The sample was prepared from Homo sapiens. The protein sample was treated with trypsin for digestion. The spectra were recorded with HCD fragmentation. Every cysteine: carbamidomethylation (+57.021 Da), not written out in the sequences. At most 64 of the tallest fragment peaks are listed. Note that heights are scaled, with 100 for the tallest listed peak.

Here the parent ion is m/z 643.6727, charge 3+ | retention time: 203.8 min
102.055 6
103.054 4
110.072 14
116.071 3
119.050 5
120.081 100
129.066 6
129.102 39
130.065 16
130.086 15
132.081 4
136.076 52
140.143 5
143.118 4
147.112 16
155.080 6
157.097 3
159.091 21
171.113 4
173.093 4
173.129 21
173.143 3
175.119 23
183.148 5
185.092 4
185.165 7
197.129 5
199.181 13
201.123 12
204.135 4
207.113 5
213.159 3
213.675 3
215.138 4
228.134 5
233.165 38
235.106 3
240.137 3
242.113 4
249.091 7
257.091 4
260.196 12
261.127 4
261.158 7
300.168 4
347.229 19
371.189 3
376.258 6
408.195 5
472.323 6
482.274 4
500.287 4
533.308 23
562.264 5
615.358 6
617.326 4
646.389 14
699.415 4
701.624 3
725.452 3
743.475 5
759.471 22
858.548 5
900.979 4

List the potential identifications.
FIM(+15.99)TASSDTTVLIWSLK
Match confidence: 99%
Other possibilities: none

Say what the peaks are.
{"imm F": 120.081, "y1-18": 129.102, "y1-17": 130.086, "y1": 147.112, "int TA-18": 155.080, "imm W": 159.091, "int TA": 173.093, "int TV-28": 173.129, "int VL-28": 185.165, "int TV": 201.123, "int VL": 213.159, "a2": 233.165, "int M(+15.99)T": 249.091, "y2": 260.196, "int IM(+15.99)": 261.127, "b2": 261.158, "int IW": 300.168, "y3": 347.229, "b3": 408.195, "int LIWS": 500.287, "y4": 533.308, "b5-18": 562.264, "y5": 646.389, "y6": 759.471, "y7": 858.548}